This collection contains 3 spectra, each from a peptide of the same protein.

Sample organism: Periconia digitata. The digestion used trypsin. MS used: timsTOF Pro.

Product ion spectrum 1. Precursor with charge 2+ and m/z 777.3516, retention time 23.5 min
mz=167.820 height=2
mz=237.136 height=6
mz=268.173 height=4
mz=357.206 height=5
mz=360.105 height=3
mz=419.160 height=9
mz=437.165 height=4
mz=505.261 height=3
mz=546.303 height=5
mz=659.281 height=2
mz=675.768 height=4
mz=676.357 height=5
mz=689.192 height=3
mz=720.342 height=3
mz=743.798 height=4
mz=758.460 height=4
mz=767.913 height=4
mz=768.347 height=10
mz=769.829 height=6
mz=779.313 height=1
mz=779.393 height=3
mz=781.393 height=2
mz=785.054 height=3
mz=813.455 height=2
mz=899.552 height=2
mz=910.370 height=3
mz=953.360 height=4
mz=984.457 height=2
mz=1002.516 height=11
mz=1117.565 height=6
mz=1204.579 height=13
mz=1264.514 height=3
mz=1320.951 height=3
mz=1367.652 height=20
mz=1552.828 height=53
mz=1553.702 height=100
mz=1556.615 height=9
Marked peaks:
  360.11 DDE internal
  419.16 b4-H2O
  437.17 b4
  546.30 y4
  758.46 y6
  768.35 precursor-H2O^2
  1002.52 y8
  1117.57 y9
  1204.58 y10
  1367.65 y11
  1553.70 precursor
First choice: DAYSDDELVYVHK
Posterior probability: 0.99

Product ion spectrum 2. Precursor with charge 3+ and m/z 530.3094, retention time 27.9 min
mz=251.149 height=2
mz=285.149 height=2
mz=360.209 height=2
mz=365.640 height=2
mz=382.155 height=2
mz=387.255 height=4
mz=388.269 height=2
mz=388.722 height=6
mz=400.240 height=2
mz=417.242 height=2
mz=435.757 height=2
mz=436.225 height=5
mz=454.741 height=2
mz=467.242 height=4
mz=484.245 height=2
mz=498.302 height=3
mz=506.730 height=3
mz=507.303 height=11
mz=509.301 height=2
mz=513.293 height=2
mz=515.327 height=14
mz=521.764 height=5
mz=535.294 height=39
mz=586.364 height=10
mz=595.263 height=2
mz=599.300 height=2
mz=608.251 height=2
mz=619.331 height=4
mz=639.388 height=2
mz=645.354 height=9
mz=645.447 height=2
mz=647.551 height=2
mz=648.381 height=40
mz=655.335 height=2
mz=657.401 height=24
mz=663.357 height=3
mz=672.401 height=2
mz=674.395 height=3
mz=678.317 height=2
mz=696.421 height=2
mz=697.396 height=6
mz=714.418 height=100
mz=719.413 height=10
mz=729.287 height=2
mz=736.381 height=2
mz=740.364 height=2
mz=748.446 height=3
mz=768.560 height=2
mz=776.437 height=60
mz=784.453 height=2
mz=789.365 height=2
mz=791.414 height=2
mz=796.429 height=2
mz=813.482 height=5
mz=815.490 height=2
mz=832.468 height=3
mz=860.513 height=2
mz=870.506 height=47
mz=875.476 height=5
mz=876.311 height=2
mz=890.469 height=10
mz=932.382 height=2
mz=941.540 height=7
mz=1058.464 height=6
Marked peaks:
  251.15 b2
  360.21 b8^2
  388.72 b9^2
  435.76 y9^2
  436.23 b5
  498.30 y4-NH3
  507.30 a6
  515.33 y4
  535.29 b6
  586.36 y5
  648.38 b7
  657.40 y6
  697.40 y7-NH3
  714.42 y7
  719.41 b8
  776.44 b9
  813.48 y8
  870.51 y9
  941.54 y10
First choice: HIAGGVIAGVGAAQVLR
Posterior probability: 0.99

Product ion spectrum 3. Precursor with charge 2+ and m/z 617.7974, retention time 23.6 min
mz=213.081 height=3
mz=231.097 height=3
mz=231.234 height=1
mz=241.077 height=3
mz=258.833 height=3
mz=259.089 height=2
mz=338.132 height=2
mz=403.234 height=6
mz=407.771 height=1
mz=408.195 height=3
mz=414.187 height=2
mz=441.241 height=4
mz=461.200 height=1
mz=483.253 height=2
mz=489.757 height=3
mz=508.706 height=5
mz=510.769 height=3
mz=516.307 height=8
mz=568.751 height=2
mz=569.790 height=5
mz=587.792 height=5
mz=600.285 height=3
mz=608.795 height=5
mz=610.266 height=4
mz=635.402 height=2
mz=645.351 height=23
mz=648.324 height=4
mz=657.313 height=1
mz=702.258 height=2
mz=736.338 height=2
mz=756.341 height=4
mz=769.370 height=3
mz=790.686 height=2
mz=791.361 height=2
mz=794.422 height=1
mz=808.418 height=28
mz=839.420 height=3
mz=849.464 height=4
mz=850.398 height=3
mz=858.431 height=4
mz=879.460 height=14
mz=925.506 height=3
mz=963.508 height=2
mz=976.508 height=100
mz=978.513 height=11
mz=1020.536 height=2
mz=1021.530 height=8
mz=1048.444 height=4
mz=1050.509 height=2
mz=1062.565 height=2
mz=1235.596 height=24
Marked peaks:
  231.10 a2
  259.09 b2
  338.13 b3-H2O
  403.23 y3
  461.20 EPAY internal
  516.31 y4
  608.80 precursor-H2O^2
  645.35 y5
  808.42 y6
  879.46 y7
  976.51 y8
First choice: EEPAYELVER
Posterior probability: 0.99

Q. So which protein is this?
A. DUF3824 domain-containing protein (PDIGIT_LOCUS8536, A0A9W4UGU3).

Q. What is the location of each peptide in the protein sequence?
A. EEPAYELVER (184-193), DAYSDDELVYVHK (232-244), HIAGGVIAGVGAAQVLR (260-276).

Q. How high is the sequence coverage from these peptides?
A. 40 out of 902 residues (4%).